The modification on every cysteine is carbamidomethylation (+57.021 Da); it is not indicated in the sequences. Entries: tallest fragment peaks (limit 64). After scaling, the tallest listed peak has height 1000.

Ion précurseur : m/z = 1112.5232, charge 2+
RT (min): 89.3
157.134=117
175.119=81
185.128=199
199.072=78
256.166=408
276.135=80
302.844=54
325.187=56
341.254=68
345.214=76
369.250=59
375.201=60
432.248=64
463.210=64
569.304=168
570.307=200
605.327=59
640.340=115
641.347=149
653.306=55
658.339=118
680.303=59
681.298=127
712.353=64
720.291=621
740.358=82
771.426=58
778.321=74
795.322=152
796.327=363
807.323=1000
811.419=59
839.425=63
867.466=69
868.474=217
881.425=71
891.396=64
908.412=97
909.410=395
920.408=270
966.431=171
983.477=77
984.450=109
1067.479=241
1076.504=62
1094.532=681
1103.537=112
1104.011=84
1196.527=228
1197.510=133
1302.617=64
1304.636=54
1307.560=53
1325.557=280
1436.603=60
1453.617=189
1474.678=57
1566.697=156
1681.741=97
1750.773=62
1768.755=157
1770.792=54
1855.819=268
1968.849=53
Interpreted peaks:
- y1, 175.119
- y4, 463.210
- y6, 720.291
- y7, 807.323
- y8, 920.408
- y9, 1067.479
- y10, 1196.527
- y11, 1325.557
- y12, 1453.617
- y13, 1566.697
- y14, 1681.741
- y15, 1768.755
- y16, 1855.819
- y17, 1968.849
- b2, 185.128
- b3, 256.166
- b4, 369.250
- b7, 658.339
- b8, 771.426
- b12, 1304.636
- y11-H2O, 1307.560
- y12-NH3, 1436.603
- y15-H2O, 1750.773
- b7-H2O, 640.340
- a2, 157.134
- a4, 341.254
- prec-NH3²⁺, 1104.011
Candidate sequences:
  AIAISSDLQEEFISPCGACR [99%]
Elemental formula: C93H150N26O33S2
Theoretical neutral mass: 2223.0300 Da
Error: +0.8 ppm
Cleavages seen: 15 of 19
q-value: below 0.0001
Protein match: Cytidine deaminase (Cda, P56389)
Protein positions: 84-103
Taxon: Mus musculus

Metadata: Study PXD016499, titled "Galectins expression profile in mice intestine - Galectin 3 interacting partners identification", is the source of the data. The specimen is from Mus musculus. Conditions of this sample: strain: C57BL/6; material: jejunum enterocytes. Digested with trypsin. Frag. method: HCD.